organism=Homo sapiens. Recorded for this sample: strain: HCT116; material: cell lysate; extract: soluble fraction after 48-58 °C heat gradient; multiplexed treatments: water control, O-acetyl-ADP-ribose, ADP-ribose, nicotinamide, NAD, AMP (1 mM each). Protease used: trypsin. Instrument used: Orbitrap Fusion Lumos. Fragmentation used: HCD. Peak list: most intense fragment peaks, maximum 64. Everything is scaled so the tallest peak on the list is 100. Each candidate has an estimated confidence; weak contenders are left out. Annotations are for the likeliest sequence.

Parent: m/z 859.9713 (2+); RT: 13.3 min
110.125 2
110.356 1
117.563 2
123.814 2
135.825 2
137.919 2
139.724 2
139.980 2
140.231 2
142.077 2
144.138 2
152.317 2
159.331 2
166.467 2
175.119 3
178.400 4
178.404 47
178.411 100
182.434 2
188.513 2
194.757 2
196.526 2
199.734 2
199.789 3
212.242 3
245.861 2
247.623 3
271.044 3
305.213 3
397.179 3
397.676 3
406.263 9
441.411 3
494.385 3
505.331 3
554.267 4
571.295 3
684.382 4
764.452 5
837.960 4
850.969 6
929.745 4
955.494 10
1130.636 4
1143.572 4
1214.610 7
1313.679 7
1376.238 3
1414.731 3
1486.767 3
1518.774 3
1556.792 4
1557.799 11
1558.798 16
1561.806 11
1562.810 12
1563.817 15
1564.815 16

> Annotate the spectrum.
y(1) +R 175.119; y(5) 571.295; y(6) +L 684.382; y(9) +PSS 955.494; y(11) +ST 1143.572; y(12) +A 1214.610; y(13) +V 1313.679; b(1) +(tmtpro)-T 406.263; b(2) +V 505.331; b(5) +AST 764.452; y(5)-NH3 554.267; b(9)-H2O 1130.636; prec-H2O²⁺ 850.969; whole tag 305.213

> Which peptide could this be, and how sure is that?
(tmtpro)-TVASTPSSLPQGNR - secure

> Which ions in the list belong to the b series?
b1, b2 and b5.

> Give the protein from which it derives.
Cortactin-binding protein 2 (CTTNBP2, Q8WZ74), residues 583 to 596.

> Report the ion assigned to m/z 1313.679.
The ion y(13) accounts for m/z 1313.679: the last 13 residues (VASTPSSLPQGNR), charge 1+.